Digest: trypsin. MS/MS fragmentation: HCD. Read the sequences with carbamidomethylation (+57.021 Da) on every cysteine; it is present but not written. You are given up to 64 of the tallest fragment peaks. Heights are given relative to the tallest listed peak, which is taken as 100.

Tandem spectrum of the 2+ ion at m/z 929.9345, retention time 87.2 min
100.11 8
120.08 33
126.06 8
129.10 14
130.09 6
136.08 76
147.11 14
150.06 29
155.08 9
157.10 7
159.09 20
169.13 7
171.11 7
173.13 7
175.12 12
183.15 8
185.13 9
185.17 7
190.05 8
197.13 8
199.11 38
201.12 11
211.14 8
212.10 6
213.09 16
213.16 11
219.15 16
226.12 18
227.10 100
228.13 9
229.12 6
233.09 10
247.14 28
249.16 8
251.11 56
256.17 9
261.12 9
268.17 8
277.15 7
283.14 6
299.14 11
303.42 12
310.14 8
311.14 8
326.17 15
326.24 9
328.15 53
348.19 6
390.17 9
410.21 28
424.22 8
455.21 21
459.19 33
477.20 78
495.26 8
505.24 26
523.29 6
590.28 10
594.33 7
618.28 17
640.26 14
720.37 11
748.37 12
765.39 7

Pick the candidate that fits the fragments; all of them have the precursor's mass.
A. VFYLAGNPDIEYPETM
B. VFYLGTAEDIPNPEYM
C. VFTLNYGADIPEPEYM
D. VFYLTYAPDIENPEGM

A, namely VFYLAGNPDIEYPETM. b and y ions matched in the spectrum: 9 for A, 4 for B, 3 for C and 4 for D.

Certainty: very high
Peaks accounted for: imm(F) at 120.08 | imm(Y) at 136.08 | y1 at 150.06 | a2 at 219.15 | y2-H2O at 233.09 | b2 at 247.14 | y2 at 251.11 | internal PET-H2O at 310.14 | internal PDI at 326.17 | internal PET at 328.15 | internal YLA at 348.19 | internal EYP at 390.17 | b3 at 410.21 | internal FYL at 424.22 | internal PDIE at 455.21 | y4-H2O at 459.19 | y4 at 477.20 | internal FYLA at 495.26 | b4 at 523.29 | b5 at 594.33 | internal PDIEY at 618.28 | y5 at 640.26 | b7-NH3 at 748.37 | b7 at 765.39